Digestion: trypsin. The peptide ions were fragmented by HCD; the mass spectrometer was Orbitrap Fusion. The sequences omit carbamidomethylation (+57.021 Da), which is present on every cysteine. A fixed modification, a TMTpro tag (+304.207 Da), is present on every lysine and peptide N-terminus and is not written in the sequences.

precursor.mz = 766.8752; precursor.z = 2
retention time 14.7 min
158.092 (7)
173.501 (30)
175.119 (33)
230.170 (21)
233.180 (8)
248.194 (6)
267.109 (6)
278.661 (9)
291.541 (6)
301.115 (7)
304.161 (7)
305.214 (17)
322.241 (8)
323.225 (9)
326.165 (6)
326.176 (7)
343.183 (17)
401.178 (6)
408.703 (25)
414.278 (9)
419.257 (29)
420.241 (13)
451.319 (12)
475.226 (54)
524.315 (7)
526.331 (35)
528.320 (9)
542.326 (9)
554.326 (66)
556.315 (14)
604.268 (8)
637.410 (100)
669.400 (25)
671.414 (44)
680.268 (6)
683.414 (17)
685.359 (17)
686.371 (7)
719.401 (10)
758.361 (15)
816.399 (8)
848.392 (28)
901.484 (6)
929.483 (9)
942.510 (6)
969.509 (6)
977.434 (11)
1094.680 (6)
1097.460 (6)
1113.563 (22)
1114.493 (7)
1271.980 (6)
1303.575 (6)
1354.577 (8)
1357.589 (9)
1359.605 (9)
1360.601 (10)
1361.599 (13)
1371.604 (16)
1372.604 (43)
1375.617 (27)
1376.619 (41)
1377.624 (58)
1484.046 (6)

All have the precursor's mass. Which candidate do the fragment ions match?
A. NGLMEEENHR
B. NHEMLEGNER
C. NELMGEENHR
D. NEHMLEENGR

B = NHEMLEGNER.

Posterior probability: 99%
Ion assignments: 158.092 [y1-NH3]; 175.119 [y1]; 301.115 [internal EGN]; 304.161 [y2]; 305.214 [tag ion]; 401.178 [y3-NH3]; 419.257 [b1]; 475.226 [y4]; 528.320 [a2]; 556.315 [b2]; 604.268 [y5]; 685.359 [b3]; 758.361 [precursor-NH3++]; 816.399 [b4]; 848.392 [y7]; 901.484 [a5]; 929.483 [b5]; 977.434 [y8]; 1097.460 [y9-NH3]; 1114.493 [y9]